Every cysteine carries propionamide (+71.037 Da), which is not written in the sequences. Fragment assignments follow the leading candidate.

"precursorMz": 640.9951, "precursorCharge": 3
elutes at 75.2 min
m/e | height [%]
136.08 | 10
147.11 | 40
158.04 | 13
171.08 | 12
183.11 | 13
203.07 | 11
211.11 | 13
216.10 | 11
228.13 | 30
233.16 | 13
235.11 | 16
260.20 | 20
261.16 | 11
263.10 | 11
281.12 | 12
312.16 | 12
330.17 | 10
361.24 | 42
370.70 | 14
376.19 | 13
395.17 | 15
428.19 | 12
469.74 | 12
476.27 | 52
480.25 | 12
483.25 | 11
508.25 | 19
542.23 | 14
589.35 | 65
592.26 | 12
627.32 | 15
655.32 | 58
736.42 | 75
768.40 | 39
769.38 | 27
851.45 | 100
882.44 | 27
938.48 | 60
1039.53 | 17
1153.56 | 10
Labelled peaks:
y1 +K: 147.11
y2 +I: 260.20
y3 +T: 361.24
y4 +D: 476.27
y5 +L: 589.35
y6 +F: 736.42
y7 +D: 851.45
y8 +S: 938.48
y8^2: 469.74
y9 +T: 1039.53
y10 +N: 1153.56
b2 +LN: 228.13
b4 +E[+14.0157]H: 508.25
b5 +F: 655.32
b6 +L: 768.40
b7 +N: 882.44
b2-17: 211.11
b6-17^2: 376.19
b8-18^2: 483.25
a4: 480.25
a5: 627.32
internal SD: 203.07
internal NT: 216.10
internal FL-28: 233.16
internal DF-28: 235.11
internal FL: 261.16
internal DF: 263.10
internal E[+14.0157]H: 281.12
internal LDT-18: 312.16
internal LDT: 330.17
internal NE[+14.0157]H: 395.17
internal E[+14.0157]HF: 428.19
internal NE[+14.0157]HF: 542.23
Match: LNE[+14.0157]HFLNTSDFLDTIK (prob. 0.90)
Molecular formula: C87H133N21O28 | Precursor error: +0.3 ppm | Explained intensity: 90% | Bonds covered: 13 of 15 | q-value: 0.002 | Protein's organism: Bos taurus | Observed mass: 1919.963 Da | Order not fixed by the main ion series: L1-N2, E3-H4

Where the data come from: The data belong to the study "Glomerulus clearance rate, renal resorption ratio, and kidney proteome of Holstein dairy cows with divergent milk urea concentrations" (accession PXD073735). Sample from Bos taurus. Experimental condition: strain: German Holstein; material: kidney cortex and medulla; medium: total mixed ration, 15% crude protein. The proteins underwent trypsin digestion. Instrument of acquisition: Q Exactive HF.